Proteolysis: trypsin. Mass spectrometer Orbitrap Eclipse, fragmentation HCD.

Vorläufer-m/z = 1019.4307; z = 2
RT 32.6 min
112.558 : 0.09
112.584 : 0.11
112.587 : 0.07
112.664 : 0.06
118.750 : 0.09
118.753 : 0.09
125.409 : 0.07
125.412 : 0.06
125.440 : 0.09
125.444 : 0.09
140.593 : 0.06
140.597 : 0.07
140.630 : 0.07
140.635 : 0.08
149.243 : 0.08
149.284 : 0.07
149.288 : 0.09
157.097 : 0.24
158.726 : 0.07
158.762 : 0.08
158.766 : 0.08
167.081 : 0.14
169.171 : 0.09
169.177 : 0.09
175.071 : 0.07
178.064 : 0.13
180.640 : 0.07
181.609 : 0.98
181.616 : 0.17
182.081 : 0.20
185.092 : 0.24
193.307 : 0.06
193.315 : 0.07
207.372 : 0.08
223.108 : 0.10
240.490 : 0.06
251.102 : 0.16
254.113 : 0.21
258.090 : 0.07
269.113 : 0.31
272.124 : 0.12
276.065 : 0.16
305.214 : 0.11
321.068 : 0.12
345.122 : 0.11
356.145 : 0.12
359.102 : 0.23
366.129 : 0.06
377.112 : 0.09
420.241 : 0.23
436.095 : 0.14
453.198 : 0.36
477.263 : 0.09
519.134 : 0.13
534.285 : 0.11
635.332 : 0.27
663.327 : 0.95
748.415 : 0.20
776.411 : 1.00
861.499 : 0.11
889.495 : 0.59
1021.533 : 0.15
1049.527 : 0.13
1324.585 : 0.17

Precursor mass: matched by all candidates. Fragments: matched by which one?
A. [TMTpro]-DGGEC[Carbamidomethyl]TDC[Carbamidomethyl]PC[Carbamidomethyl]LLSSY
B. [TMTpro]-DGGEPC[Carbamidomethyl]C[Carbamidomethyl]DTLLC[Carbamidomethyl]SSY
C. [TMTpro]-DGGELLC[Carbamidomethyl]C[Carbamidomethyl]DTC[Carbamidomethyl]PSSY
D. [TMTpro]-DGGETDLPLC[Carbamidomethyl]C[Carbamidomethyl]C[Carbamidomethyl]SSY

Answer: C
b and y ions with a match: 7 for A, 7 for B, 12 for C and 7 for D.

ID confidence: 0.99
Peak assignments:
y1: 182.081
y2: 269.113
y3: 356.145
y4: 453.198
b1: 420.241
b2: 477.263
b3: 534.285
b4: 663.327
b5: 776.411
b6: 889.495
b7: 1049.527
b9: 1324.585
y2-H2O: 251.102
a4: 635.332
a5: 748.415
a6: 861.499
a7: 1021.533
int. PS-CO: 157.097
int. PS-H2O: 167.081
int. SS: 175.071
int. PS: 185.092
int. PSS-H2O: 254.113
int. C[Carbamidomethyl]P: 258.090
int. PSS: 272.124
int. C[Carbamidomethyl]D: 276.065
int. C[Carbamidomethyl]C[Carbamidomethyl]: 321.068
int. C[Carbamidomethyl]PS: 345.122
int. C[Carbamidomethyl]DT-H2O: 359.102
int. C[Carbamidomethyl]DT: 377.112
int. C[Carbamidomethyl]C[Carbamidomethyl]D: 436.095
cleaved tag: 305.214